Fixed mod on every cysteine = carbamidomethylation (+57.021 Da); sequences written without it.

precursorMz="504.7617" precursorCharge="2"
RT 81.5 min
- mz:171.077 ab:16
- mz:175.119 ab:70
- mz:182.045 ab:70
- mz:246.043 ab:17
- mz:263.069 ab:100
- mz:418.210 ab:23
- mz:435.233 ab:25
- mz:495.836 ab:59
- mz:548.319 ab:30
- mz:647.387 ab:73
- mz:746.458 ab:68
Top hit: DM[Oxidation]VVLPYR, very high, 99%
PTMs: oxidation on M2; Monoisotopic mass: 1007.5110 Da; Error: -2.1 ppm; Bonds covered: 5 of 7; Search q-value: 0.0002; Observed mass: 1007.509 Da; Residues the ladder does not order: D1-M2, P6-Y7
Peak labels: 175.119 y1; 263.069 b2; 418.210 y3-NH3; 435.233 y3; 548.319 y4; 647.387 y5; 746.458 y6

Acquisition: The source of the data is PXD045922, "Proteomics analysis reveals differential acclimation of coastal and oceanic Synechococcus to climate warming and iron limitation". Sample details: organism: Synechococcus sp; material: cells; medium: Aquil synthetic seawater. Protease: trypsin. The mass spectrometer used for acquisition was Q Exactive.